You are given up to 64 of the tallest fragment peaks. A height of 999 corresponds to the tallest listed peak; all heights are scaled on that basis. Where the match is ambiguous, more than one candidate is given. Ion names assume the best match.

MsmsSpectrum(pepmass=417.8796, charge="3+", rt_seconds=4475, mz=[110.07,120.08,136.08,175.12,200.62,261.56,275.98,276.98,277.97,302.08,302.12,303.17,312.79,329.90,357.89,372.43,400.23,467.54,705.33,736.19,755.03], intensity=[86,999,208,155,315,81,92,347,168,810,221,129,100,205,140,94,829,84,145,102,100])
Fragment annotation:
mz,ion
110.07,H immonium
120.08,F immonium
136.08,Y immonium
175.12,y1
200.62,y4^2
303.17,y3
400.23,y4
705.33,b6
First choice: GHISFYFPGAR (90%)
PTMs: none
Chemical formula: C60H82N16O14
Explained intensity: 53%
Bonds covered: 4 of 10
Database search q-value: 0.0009
Observed mass: 1250.617 Da

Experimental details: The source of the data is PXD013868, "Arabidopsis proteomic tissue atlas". Biological source: Arabidopsis thaliana. Sample conditions: strain: Columbia-0; genotype: wild type. The protease here was trypsin. MS/MS on Q Exactive HF, fragmentation by HCD.